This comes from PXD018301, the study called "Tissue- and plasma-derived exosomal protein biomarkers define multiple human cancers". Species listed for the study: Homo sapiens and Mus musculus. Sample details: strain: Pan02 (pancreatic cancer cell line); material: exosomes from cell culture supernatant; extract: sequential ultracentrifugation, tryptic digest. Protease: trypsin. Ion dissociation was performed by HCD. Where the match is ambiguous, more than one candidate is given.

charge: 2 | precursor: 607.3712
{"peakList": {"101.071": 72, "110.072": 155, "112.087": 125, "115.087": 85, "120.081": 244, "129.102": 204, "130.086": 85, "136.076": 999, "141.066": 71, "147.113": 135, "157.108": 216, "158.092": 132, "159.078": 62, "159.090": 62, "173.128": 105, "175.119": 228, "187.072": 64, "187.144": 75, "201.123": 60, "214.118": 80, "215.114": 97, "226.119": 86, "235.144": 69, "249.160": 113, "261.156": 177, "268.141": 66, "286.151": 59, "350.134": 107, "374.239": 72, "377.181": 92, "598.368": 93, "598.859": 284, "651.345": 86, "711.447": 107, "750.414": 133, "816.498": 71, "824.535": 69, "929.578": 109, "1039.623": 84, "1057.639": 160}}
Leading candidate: RQLLSLLSAGR (0.99)
Elemental formula: C52H96N18O15
Precursor mass error: -2.0 ppm
Matched intensity: 37%
Protein match: A disintegrin and metalloproteinase with thrombospondin motifs 13 (ADAMTS13, Q76LX8)
Taxon: Homo sapiens
Residues whose order the peaks leave open: L4-S5, S8-G10
Peak annotations: imm(Q) (101.071), imm(R-NH3) (112.087), y1-H2O (157.108), y1-NH3 (158.092), y1 (175.119), y2-NH3 (215.114), b2-NH3 (268.141), y3-NH3 (286.151), b5 (598.368), prec-NH3²⁺ (598.859), b6 (711.447), y8 (816.498), b7 (824.535), y9 (929.578), b10 (1039.623), y10 (1057.639)